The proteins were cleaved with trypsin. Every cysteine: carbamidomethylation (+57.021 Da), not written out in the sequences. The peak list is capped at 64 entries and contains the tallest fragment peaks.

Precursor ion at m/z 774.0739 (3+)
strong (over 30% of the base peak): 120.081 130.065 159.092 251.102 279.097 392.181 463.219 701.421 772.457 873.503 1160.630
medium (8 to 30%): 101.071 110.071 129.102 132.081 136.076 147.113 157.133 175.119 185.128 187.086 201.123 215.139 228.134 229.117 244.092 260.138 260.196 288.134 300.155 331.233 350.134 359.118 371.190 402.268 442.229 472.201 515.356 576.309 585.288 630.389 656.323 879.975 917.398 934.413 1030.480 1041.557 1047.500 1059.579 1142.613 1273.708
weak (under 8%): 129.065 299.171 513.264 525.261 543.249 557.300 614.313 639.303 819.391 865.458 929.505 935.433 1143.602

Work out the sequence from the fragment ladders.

The precursor at m/z 774.0739, charge 3+, has a neutral mass of 2319.200 Da.

From a start of water plus a proton (19.018), the y ions read from the C-terminal end:
y1 147.113: +128.095 = K
y2 260.196: +113.083 = L/I
y3 331.233: +71.037 = A
y4 402.268: +71.035 = A
y5 515.356: +113.088 = L/I
y6 630.389: +115.033 = D
y7 701.421: +71.032 = A
y8 772.457: +71.036 = A
y9 873.503: +101.046 = T
y10 1059.579: +186.076 = W
y11 1160.630: +101.051 = T
y12 1273.708: +113.078 = L/I
From the last y ion up to MH+: 1046.50 = residues left unassigned

Here is the b series, read from the N-terminus and starting from a proton (1.007):
b2 279.097: +278.090 = a gap that fits D + Y, or F + M, or M + M(+15.99) (order open)
b3 392.181: +113.084 = L/I
b4 463.219: +71.038 = A
b5 576.309: +113.090 = L/I
b7 819.391: +243.082 = a gap that fits D + Q, or E + N, or G + W (order open)
b8 934.413: +115.022 = D
b9 1047.500: +113.087 = L/I

These singly charged ions give only part of the sequence: <278.090>LAL<243.082>DLLTWTAADLAALK. Read L as L or I.

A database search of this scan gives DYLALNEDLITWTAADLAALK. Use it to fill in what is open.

278.090: DY, 278.090 by calculation
243.082: NE, 243.086 by calculation
Total: 2319.200 Da calculated, 2319.200 Da from the precursor.

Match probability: 99%
Ion assignments: 129.10 y(1)-H2O+ | 136.08 Y immonium | 147.11 y(1)+ | 157.13 internal LA-CO | 159.09 W immonium | 185.13 internal LA | 201.12 internal DL-CO | 215.14 internal IT | 228.13 internal LN | 229.12 internal DL | 244.09 internal NE | 251.10 a(2)+ | 260.14 internal TW-CO | 260.20 y(2)+ | 279.10 b(2)+ | 288.13 internal TW | 299.17 internal ALN | 300.16 internal ADL | 331.23 y(3)+ | 359.12 internal NED | 371.19 internal AADL | 392.18 b(3)+ | 402.27 y(4)+ | 463.22 b(4)+ | 472.20 internal LNED | 515.36 y(5)+ | 576.31 b(5)+ | 630.39 y(6)+ | 701.42 y(7)+ | 772.46 y(8)+ | 819.39 b(7)+ | 873.50 y(9)+ | 917.40 b(8)-NH3+ | 929.51 y(17)++ | 934.41 b(8)+ | 1030.48 b(9)-NH3+ | 1041.56 y(10)-H2O+ | 1047.50 b(9)+ | 1059.58 y(10)+ | 1142.61 y(11)-H2O+ | 1143.60 y(11)-NH3+ | 1160.63 y(11)+ | 1273.71 y(12)+